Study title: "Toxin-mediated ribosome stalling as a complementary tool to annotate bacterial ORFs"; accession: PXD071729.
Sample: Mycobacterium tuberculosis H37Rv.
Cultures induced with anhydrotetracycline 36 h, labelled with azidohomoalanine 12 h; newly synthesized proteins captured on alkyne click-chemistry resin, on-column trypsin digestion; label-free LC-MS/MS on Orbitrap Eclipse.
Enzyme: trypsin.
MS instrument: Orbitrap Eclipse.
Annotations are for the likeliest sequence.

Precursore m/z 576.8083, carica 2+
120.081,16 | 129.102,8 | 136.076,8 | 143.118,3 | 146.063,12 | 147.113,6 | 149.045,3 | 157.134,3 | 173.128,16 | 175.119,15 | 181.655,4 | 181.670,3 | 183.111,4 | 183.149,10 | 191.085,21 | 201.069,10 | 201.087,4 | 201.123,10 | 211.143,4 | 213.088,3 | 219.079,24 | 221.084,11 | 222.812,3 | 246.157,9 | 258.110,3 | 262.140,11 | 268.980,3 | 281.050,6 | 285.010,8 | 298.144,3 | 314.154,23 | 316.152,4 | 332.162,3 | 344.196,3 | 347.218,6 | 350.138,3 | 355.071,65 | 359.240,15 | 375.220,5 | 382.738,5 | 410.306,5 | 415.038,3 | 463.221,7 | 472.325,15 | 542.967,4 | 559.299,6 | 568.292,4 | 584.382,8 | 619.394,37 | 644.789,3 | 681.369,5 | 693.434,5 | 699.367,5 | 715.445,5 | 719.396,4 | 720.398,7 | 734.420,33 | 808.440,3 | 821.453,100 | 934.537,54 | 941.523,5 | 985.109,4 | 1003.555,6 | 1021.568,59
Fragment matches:
| m/z | ion |
|---|---|
| 175.119 | y1 +R |
| 246.157 | y2 +A |
| 359.240 | y3 +L |
| 472.325 | y4 +L |
| 619.394 | y5 +F |
| 734.420 | y6 +D |
| 821.453 | y7 +S |
| 934.537 | y8 +L |
| 1021.568 | y9 +S |
| 219.079 | b2 +MS |
| 332.162 | b3 +L |
| 1003.555 | y9-H2O |
| 201.069 | b2-H2O |
| 314.154 | b3-H2O |
| 191.085 | a2 |
| 568.292 | p-NH3(2+) |
| 173.128 | internal-SL-CO |
| 183.111 | internal-SL-H2O |
| 201.123 | internal-SL |
| 316.152 | internal-LSD |
| 463.221 | internal-LSDF |
| 120.081 | F immonium |
Suggested sequence: MSLSDFLLAR (confident)
Calculated monoisotopic mass: 1151.6009 Da; Error: +1.0 ppm; Share of listed intensity explained: 64%; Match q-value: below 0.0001; Residues whose order the peaks leave open: none